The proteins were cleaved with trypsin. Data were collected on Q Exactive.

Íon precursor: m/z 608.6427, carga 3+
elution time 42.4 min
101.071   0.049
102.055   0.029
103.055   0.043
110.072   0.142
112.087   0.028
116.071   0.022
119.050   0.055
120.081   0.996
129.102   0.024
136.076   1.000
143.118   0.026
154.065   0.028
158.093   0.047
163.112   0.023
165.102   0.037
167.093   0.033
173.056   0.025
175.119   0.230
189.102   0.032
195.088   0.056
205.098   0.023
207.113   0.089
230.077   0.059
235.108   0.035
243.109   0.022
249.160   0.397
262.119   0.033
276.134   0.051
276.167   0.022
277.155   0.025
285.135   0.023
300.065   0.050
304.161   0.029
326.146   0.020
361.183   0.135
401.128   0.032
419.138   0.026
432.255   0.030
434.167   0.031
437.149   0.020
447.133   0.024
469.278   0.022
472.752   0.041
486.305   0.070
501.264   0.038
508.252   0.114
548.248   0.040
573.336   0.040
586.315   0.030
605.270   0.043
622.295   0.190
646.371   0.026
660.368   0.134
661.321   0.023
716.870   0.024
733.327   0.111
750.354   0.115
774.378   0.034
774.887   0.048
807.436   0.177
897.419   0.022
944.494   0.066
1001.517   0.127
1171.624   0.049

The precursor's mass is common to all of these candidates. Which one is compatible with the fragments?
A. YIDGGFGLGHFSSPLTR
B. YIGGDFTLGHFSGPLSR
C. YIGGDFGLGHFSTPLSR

It's A: YIDGGFGLGHFSSPLTR.

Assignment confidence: 99%
Fragment ions: imm Y = 136.08, imm F = 120.08, a2 = 249.16, y1 = 175.12, y7 = 807.44, imm H = 110.07, y6 = 660.37, y9 = 1001.52, internal FS-28 = 207.11, y4 = 486.31, y8 = 944.49, internal DGG = 230.08, internal GH = 195.09, y11 = 1171.62, y15(2+)+i = 774.89, y1-17 = 158.09, y8(2+) = 472.75, y5 = 573.34, y9(2+) = 501.26, internal FS = 235.11, y15(2+) = 774.38, internal GGF = 262.12, internal GH-28 = 167.09, y11(2+) = 586.32, imm R-17 = 112.09, b2 = 277.16, internal DG = 173.06, y14(2+) = 716.87, internal HF = 285.14, internal GF = 205.10, y2 = 276.17, y4-17 = 469.28